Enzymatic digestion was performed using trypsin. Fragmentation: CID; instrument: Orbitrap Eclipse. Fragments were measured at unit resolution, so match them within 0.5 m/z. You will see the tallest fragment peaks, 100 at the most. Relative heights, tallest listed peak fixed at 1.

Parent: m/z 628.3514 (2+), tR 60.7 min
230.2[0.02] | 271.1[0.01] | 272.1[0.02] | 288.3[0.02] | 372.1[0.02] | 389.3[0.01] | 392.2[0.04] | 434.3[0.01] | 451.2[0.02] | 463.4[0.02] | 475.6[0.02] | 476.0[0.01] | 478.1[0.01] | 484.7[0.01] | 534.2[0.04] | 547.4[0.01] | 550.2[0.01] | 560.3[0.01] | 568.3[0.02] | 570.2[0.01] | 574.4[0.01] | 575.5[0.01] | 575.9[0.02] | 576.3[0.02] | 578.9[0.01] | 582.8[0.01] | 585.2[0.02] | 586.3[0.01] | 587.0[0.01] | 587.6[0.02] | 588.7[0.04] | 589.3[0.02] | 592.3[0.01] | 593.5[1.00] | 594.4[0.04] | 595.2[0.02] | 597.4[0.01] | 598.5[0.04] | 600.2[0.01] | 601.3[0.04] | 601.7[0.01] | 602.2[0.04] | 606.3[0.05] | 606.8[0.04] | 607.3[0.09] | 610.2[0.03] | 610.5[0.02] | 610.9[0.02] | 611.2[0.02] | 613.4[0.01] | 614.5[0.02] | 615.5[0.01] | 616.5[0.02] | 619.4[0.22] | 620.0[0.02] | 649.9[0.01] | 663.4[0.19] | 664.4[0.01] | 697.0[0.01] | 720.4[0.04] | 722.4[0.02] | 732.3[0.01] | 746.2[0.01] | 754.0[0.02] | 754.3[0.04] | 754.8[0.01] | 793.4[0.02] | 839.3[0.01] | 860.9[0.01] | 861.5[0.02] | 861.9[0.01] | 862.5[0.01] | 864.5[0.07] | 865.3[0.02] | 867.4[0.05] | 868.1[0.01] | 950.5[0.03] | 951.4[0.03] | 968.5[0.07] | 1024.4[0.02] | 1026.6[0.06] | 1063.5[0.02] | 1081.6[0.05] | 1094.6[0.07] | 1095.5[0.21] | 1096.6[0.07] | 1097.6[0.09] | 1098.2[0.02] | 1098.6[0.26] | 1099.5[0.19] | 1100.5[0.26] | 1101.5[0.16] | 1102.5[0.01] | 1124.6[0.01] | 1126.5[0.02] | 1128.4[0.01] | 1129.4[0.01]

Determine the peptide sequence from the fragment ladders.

The neutral mass is 1254.688 Da for the 2+ precursor at m/z 628.3514.

y series (read from the C-terminus; start 19.018, water plus a proton):
y? 593.5: +574.5 = a gap of unknown composition
y? 722.4: +128.9 = E
y? 793.4: +71.0 = A
y? 864.5: +71.1 = A
From the last y ion to the whole peptide (MH+): 391.2 = S with the terminal +304.21

Start at 1.007 (a proton) and follow the b series from the N-terminus:
b1 392.2: +391.2 = S with the terminal +304.21
b2 463.4: +71.2 = A
b3 534.2: +70.8 = A
b4 663.4: +129.2 = E
b5 720.4: +57.0 = G
b6 867.4: +147.0 = F
b7 968.5: +101.1 = T
b8 1081.6: +113.1 = L/I
Step from the last b ion to MH+ less water: 156.1 = R

For the matched peptide, [TMTpro]-SAAEGFTLR, the calculated mass is 1254.689 Da. These steps cannot tell L from I.

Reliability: very strong, 99%
Fragment annotation: 593.5: y5, 619.4: p-H2O^2, 663.4: b4, 968.5: b7, 864.5: y8, 867.4: b6, 1081.6: b8, 594.4: y5 M+1, 720.4: b5, 392.2: b1, 534.2: b3, 950.5: b7-H2O, 463.4: b2, 1063.5: b8-H2O, 793.4: y7, 576.3: y5-NH3, 722.4: y6, 664.4: b4 M+1